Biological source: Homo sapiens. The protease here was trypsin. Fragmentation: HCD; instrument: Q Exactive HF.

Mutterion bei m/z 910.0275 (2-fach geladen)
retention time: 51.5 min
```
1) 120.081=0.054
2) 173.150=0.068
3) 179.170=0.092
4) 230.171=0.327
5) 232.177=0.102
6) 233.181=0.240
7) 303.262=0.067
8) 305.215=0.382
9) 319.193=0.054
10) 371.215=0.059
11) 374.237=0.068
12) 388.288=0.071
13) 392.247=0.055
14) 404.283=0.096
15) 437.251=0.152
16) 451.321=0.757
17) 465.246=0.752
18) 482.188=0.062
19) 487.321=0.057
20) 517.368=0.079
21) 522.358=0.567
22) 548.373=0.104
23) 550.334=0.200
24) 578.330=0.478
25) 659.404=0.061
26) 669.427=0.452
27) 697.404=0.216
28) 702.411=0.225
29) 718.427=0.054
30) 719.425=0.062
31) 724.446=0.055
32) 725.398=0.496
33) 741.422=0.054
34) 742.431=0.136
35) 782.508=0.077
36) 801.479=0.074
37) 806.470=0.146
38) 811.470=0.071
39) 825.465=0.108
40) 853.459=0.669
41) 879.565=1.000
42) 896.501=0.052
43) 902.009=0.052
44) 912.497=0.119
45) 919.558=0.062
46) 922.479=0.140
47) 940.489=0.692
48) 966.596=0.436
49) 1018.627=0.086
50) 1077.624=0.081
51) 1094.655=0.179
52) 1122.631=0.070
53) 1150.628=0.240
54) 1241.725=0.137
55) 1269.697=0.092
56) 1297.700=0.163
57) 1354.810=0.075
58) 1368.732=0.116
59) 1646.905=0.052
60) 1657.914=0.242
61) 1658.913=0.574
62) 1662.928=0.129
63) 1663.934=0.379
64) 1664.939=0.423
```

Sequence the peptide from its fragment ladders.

Precursor m/z = 910.0275, charge = 2+, neutral mass = 1818.040 Da.

From the C-terminus, the y series, with water plus one proton (19.018) as its origin:
y1 451.321: +432.303 = K(+304.21)
y2 522.358: +71.037 = A
y3 669.427: +147.069 = F
y4 782.508: +113.081 = L/I
y5 879.565: +97.057 = P
y6 966.596: +87.031 = S
y7 1094.655: +128.059 = Q
y8 1241.725: +147.070 = F
y9 1354.810: +113.085 = L/I
Difference between MH+ and the last y ion: 464.24 = C(+57.02) with the terminal +304.21

Stepping through the b ions from the N-terminus, beginning from a proton (1.007):
b1 465.246: +464.239 = C(+57.02) with the terminal +304.21
b2 578.330: +113.084 = L/I
b3 725.398: +147.068 = F
b4 853.459: +128.061 = Q
b5 940.489: +87.030 = S
b7 1150.628: +210.139 = a gap that fits L/I + P (order open)
b8 1297.700: +147.072 = F
b9 1368.732: +71.032 = A
The gap from the last b ion to the whole peptide (MH+, less water) is 432.31, which corresponds to K(+304.21)

For the matched peptide, (tmtpro)-C(cam)LFQSPLFAK(tmtpro), the calculated mass is 1818.036 Da. The mass differences alone cannot distinguish L from I.

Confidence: firm, 99%
Fragment annotation: [(879.565, "y5"), (451.321, "y1"), (465.246, "b1"), (940.489, "b5"), (853.459, "b4"), (522.358, "y2"), (725.398, "b3"), (578.330, "b2"), (669.427, "y3"), (966.596, "y6"), (305.215, "whole tag"), (1150.628, "b7"), (697.404, "a3"), (550.334, "a2"), (1094.655, "y7"), (1297.700, "b8"), (437.251, "a1"), (922.479, "b5-18"), (1241.725, "y8"), (912.497, "a5"), (1368.732, "b9"), (825.465, "a4"), (1269.697, "a8"), (1077.624, "y7-17"), (782.508, "y4"), (1354.810, "y9"), (1122.631, "a7"), (120.081, "imm F")]